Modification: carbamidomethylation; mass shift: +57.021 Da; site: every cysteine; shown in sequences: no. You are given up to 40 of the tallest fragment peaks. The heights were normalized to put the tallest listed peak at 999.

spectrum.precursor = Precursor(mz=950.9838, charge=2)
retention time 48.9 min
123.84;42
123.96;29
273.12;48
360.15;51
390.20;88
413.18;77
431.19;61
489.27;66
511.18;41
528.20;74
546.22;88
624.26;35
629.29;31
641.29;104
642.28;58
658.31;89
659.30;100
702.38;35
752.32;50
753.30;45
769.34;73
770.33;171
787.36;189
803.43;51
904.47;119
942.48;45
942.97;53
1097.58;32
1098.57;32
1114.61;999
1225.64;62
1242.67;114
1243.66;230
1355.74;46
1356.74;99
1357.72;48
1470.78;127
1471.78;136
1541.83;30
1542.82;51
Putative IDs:
1. SANSAN(deam)LQPITTNVVNEK	90%
2. SANSANLQ(deam)PITTNVVNEK	5%
Formula: C79H133N23O31
Calculated monoisotopic mass: 1899.9538 Da
Mass error: -0.4 ppm
Bond coverage: 11 of 17
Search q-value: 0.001
Protein match: Pre-mRNA-splicing factor cwf28 (cwf28, O43031)
Residues: 152-169
Protein's organism: Schizosaccharomyces pombe
Observed mass: 1899.953 Da
Stretches of unproven order: S1-N3, P9-I10, N13-V14, N16-K18
Fragment annotation under the best match: y3 (390.20); y4 (489.27); y6 (702.38); y7 (803.43); y8 (904.47); y10 (1114.61); y11 (1242.67); y12 (1355.74); y13 (1470.78); y14 (1541.83); b3 (273.12); b4 (360.15); b5 (431.19); b6 (546.22); b7 (659.30); b8 (787.36); y10-NH3 (1097.58); y11-NH3 (1225.64); b5-H2O (413.18); b6-H2O (528.20); b7-H2O (641.29); b8-H2O (769.34); b8-NH3 (770.33); precursor-NH3(2+) (942.48); y13+i (1471.78); y14+i (1542.82)

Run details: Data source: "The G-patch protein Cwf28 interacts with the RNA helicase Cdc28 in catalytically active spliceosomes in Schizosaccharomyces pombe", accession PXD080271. Material from Schizosaccharomyces pombe was analysed. Sample conditions: strain: h- cwf28-TAP::KanMX4; genotype: Cwf28 C-terminally TAP-tagged; material: tandem affinity purification eluate from cells; treatment: bait: Cwf28-TAP; medium: YE + 5S, 32 °C; extract: tandem affinity purification, tryptic digest. The protease here was trypsin. The measurements used LTQ Orbitrap Elite as the mass spectrometer and HCD for fragmentation.